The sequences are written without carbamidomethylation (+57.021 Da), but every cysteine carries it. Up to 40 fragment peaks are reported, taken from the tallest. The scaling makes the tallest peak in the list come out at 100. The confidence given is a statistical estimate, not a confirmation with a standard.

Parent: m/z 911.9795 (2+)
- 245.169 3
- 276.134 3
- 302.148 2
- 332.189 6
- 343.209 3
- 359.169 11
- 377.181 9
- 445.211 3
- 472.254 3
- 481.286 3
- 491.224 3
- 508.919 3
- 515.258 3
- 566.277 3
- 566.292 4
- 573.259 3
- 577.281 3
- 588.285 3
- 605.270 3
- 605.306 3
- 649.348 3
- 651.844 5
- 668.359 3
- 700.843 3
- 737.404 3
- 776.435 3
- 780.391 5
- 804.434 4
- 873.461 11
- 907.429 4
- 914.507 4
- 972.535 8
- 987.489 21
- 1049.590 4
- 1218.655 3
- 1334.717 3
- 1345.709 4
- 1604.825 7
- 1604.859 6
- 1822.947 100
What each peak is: 1822.947: p; 873.461: y8; 359.169: b4-H2O; 377.181: b4; 972.535: y9; 332.189: y3; 1604.859: y15; 472.254: b5-H2O; 276.134: b3; 1218.655: y11
Likeliest peptide: AFGTIDFVVHSVAFANK
Match probability: 90%
Chemical formula: C86H127N21O23 | Calculated monoisotopic mass: 1821.9414 Da | Precursor mass error: +1.7 ppm | Intensity explained: 57% | Backbone bonds with an ion: 7 of 16 | Protein match: Enoyl-[acyl-carrier-protein] reductase [NADH] (fabI, A0A0H3CEH0) | Location: 90-106 | Observed mass: 1821.944 Da | Order not shown by the fragments: A1-F2, I5-D6, F7-V8, H10-F14, A15-K17

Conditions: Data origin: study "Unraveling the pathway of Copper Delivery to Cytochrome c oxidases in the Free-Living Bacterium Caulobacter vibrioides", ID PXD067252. The sample material stems from Caulobacter vibrioides NA1000. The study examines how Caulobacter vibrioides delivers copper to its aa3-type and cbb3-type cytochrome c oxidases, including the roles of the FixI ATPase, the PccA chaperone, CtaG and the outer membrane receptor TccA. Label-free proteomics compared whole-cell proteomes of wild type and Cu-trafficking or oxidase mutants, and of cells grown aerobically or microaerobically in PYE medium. Recorded for this sample: strain: NA1000; material: whole cells. The digest was prepared with trypsin. Measured on timsTOF Pro.